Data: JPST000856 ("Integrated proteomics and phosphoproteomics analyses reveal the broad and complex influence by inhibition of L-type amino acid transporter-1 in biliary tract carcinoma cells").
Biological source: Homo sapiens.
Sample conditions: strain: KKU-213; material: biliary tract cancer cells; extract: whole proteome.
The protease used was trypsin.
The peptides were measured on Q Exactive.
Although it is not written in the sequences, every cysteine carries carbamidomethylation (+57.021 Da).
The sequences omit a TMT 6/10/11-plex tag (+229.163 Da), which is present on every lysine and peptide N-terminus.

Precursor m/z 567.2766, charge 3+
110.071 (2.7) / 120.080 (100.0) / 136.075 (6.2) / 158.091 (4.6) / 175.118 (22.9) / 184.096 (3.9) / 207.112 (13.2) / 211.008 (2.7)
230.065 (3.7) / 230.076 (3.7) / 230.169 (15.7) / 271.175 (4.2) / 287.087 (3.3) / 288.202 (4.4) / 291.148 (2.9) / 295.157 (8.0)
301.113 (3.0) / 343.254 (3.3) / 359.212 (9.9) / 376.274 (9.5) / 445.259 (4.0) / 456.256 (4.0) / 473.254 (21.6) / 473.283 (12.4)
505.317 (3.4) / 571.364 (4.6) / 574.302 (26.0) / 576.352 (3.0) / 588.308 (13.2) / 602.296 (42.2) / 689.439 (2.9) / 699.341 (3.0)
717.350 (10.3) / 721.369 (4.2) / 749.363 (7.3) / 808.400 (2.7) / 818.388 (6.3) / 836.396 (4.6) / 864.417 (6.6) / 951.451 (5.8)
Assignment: ENEFSFEDNAIR [0.99]
Formula: C71[13C]4H111N18[15N]O26; Precursor error: +1.6 ppm; Matched intensity: 82%; Bond coverage: 10 of 11; Stretches of unproven order: N9-A10
Peak assignments:
- F immonium, 120.080
- y1-NH3, 158.091
- y1, 175.118
- internal DN, 230.076
- tag ion, 230.169
- y2-NH3, 271.175
- y2, 288.202
- internal DNA, 301.113
- b1, 359.212
- a2, 445.259
- y4-NH3, 456.256
- b2, 473.254
- y4, 473.283
- a3, 574.302
- y5, 588.308
- b3, 602.296
- y6-H2O, 699.341
- y6, 717.350
- a4, 721.369
- b4, 749.363
- a5, 808.400
- b5-H2O, 818.388
- b5, 836.396
- y7, 864.417
- y8, 951.451